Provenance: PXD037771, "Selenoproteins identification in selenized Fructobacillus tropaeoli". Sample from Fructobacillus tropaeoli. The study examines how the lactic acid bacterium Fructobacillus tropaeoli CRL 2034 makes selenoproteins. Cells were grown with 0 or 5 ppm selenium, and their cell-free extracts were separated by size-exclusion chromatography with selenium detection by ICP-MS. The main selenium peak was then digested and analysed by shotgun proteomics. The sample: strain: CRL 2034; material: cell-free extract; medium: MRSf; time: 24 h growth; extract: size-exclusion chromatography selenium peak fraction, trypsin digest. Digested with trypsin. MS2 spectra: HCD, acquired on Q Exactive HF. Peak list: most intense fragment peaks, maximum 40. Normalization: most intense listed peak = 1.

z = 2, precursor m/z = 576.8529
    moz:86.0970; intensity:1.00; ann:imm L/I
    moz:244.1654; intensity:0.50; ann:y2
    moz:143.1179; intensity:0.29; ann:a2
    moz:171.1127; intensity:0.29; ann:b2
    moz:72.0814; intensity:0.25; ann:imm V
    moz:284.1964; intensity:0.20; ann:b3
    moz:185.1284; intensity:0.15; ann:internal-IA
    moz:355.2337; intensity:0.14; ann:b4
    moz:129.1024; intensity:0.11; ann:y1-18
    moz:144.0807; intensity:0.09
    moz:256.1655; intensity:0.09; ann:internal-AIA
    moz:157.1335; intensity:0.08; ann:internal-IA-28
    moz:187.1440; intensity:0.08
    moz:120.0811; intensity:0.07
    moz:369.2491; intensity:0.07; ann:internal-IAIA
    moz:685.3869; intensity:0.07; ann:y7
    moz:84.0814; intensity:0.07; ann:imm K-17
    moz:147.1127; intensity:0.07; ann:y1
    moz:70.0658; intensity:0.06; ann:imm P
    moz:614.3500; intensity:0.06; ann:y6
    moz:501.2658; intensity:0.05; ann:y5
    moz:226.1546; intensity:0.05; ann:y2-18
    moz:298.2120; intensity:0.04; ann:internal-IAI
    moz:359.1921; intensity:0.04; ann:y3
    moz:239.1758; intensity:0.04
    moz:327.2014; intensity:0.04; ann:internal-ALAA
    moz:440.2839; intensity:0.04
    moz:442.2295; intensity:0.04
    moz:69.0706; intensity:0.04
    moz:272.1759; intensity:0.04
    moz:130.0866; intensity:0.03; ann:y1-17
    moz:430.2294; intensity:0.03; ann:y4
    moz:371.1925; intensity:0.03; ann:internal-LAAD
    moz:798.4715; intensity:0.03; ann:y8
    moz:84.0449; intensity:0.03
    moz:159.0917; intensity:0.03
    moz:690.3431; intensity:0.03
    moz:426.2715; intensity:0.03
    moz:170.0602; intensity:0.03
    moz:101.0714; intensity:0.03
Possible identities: {"AVIAIALAADPK": 0.99}
Mods: none
Elemental formula: C53H93N13O15
Calculated mass: 1151.6914 Da
Precursor error: -0.1 ppm
Intensity explained: 86%
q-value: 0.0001
Protein match: ATPase component (DppD) (FTRO_0080150, A0A3F3H137)
Protein's organism: Fructobacillus tropaeoli
Observed mass: 1151.691 Da
Order taken from the database: A1-V2